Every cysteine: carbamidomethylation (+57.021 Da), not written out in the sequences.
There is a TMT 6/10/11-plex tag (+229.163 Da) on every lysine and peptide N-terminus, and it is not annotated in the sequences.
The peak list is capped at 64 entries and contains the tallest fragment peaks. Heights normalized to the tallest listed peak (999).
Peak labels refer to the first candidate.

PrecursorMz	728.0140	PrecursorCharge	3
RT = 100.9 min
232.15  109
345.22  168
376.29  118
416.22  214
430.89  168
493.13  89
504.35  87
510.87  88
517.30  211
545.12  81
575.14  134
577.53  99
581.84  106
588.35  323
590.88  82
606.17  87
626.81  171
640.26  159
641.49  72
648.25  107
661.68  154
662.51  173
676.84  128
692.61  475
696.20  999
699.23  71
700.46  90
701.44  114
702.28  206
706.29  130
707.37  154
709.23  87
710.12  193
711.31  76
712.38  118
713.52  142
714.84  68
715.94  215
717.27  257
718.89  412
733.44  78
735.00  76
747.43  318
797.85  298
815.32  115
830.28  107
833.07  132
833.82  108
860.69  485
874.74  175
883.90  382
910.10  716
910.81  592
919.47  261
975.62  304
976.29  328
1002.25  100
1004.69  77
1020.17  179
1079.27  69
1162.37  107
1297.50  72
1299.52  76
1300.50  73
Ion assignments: 232.15: y2 +GR | 345.22: y3 +L | 416.22: y4 +A | 517.30: y5 +T | 588.35: y6 +A | 717.27: y7 +E | 830.28: y8 +L | 661.68: y12 2+ | 648.25: b5 | 747.43: b6 +V | 860.69: b7 +L | 590.88: b9 2+ +CC | 676.84: b11 2+ +GD | 733.44: b12 2+ +L | 797.85: b13 2+ +E | 833.82: b14 2+ +A | 883.90: b15 2+ +T | 919.47: b16 2+ +A | 976.29: b17 2+ +L | 1004.69: b18 2+ +G | 699.23: y7-H2O | 700.46: y7-NH3 | 581.84: y11 2+ or b9-H2O 2+ | 1162.37: y11 or b9-H2O
First choice: GGGSCVLCCGDLEATALGR - 99%
Molecular formula: C84[13C]4H149N26[15N]O31S3 | Monoisotopic mass: 2181.0179 Da | Mass error: +1.0 ppm | Intensity explained: 38% | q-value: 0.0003 | Source protein: E3 ubiquitin-protein ligase ZNF598 (ZNF598, Q86UK7) | Residues: 25-43 | Measured neutral mass: 2181.020 Da | Residues whose order the peaks leave open: G1-C5, G10-D11

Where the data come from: Species of origin: Homo sapiens. The sample: run type: fraction series; material: hiPSC-derived pancreatic endocrine cells and adult pancreatic islets (mixed in TMT pool); extract: basic pH reversed-phase peptide fraction. Proteins were digested with trypsin. The peptide ions were fragmented by CID; the mass spectrometer was Orbitrap Fusion. Low-resolution MS/MS; allow 0.5 m/z on fragment masses.